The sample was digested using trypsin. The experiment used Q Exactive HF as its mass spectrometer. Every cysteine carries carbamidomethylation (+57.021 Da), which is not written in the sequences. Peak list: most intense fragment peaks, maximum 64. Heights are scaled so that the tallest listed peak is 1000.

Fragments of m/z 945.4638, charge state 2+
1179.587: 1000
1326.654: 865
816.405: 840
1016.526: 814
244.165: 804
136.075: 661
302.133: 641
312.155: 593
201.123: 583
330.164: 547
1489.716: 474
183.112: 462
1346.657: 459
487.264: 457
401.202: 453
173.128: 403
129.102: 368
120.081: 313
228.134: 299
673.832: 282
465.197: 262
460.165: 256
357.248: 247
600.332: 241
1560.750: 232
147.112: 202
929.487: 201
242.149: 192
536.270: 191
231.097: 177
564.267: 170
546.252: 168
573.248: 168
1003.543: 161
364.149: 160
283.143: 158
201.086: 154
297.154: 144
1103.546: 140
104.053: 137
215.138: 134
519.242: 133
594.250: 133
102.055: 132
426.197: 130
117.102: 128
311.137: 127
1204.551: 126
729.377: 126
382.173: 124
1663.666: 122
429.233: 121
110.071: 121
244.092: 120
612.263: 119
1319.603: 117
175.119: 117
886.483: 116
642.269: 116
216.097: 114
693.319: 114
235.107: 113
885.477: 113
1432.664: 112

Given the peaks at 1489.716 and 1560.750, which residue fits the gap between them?
Gap of 71.034 observed, consistent with residue mass 71.037 for alanine (A).

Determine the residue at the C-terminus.
Lysine (K)

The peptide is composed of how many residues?
Its length is 16 residues.

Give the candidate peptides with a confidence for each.
VTEAYFYSISENELPK
Conf.: very high

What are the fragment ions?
{"102.06": "imm E", "120.08": "imm F", "129.10": "y1-H2O", "136.08": "imm Y", "147.11": "y1", "173.13": "a2", "183.11": "b2-H2O", "201.09": "EA internal", "201.12": "b2", "216.10": "EN-CO internal", "231.10": "TE internal", "235.11": "AY internal", "244.09": "EN internal", "244.17": "y2", "283.14": "YF-CO internal", "302.13": "TEA internal", "311.14": "YF internal", "312.16": "b3-H2O", "330.16": "b3", "357.25": "y3", "364.15": "EAY internal", "382.17": "AYF internal", "401.20": "b4", "460.17": "SENE internal", "465.20": "TEAY internal", "536.27": "a5", "546.25": "b5-H2O", "564.27": "b5", "600.33": "y5", "693.32": "b6-H2O", "729.38": "y6", "816.41": "y7", "929.49": "y8", "1016.53": "y9", "1179.59": "y10", "1326.65": "y11", "1489.72": "y12", "1560.75": "y13"}

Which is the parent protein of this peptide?
Protein disulfide-isomerase TMX3-like (LOC116297846, A0A6P8I095, Actinia tenebrosa), residues 176 to 191.